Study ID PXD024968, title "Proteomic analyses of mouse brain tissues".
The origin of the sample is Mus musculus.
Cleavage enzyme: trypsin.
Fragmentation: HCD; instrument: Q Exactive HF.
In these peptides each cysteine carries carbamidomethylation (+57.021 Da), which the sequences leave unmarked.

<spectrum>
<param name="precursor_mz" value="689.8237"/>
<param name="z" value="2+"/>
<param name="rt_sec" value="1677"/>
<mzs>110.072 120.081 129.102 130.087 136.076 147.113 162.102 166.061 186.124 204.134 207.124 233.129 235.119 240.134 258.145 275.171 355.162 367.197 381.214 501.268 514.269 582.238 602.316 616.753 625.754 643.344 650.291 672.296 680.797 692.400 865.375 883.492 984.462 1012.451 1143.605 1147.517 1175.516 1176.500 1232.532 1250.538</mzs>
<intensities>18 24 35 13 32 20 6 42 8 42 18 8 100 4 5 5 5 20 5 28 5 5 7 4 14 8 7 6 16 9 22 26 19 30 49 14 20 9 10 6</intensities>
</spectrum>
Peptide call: SSFRGDTNFYGK [90%]
Bond coverage: 5 of 11 | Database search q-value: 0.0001 | From protein: Methylmalonate-semialdehyde/malonate-semialdehyde dehydrogenase [acylating], mitochondrial (Aldh6a1, Q9EQ20) | Residues: 489-500 | Precursor neutral mass: 1377.633 Da
What each peak is:
- imm. F, 120.081
- y1-H2O, 129.102
- y1-NH3, 130.087
- imm. Y, 136.076
- y1, 147.113
- y2-H2O, 186.124
- y2, 204.134
- y3, 367.197
- y4, 514.269
- b6, 650.291
- b8, 865.375
- b9, 1012.451
- a10, 1147.517
- b10, 1175.516
- b11, 1232.532
Likely co-fragmented peptide: PHPYPALTPEQK [z=2] - b2 235.119, y2 275.171, y4 501.268, y5 602.316, y8 883.492, y10 1143.605